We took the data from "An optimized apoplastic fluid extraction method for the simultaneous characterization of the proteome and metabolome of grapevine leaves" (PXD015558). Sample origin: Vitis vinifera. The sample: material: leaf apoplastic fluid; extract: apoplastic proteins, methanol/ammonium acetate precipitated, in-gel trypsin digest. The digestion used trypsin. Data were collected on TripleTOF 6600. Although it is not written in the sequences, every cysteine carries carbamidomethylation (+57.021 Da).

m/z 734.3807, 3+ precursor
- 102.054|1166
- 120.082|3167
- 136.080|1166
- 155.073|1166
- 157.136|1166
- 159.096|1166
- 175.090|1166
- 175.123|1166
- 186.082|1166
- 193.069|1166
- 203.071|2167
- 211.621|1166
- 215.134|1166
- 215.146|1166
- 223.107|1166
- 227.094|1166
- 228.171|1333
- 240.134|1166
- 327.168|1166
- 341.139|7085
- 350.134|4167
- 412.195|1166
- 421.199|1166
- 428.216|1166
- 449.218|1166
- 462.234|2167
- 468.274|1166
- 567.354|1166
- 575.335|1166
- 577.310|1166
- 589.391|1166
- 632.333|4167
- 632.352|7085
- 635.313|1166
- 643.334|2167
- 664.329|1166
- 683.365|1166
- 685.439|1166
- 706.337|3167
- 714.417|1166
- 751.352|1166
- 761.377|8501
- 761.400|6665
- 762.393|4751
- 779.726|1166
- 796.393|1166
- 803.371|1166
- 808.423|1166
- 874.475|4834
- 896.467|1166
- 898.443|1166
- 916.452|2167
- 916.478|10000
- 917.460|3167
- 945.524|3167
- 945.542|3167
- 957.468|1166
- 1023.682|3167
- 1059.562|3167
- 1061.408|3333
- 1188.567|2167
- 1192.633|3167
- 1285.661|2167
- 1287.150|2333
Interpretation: SDFVKEPIPENALEGLWTR
ID confidence: 99%
Modified residues: none; Chemical formula: C100H153N25O31; Theoretical neutral mass: 2200.1164 Da; Mass error: +1.7 ppm; Matched intensity: 50%; Cleavages seen: 16 of 18; Order not shown by the fragments: S1-D2, W17-T18
Interpreted peaks: 102.054 is immonium E, 120.082 is immonium F, 175.123 is y1, 203.071 is b2, 223.107 is y3-17^2, 228.171 is int. VK, 350.134 is b3, 428.216 is int. ENAL, 449.218 is b4, 462.234 is y3, 575.335 is y4, 577.310 is b5, 632.352 is y5, 643.334 is y11^2, 664.329 is b12^2, 706.337 is b6, 761.400 is y6, 762.393 is y6 M+1, 803.371 is b7, 874.475 is y7, 898.443 is b8-18, 916.478 is b8, 945.524 is y8, 1059.562 is y9, 1188.567 is y10, 1285.661 is y11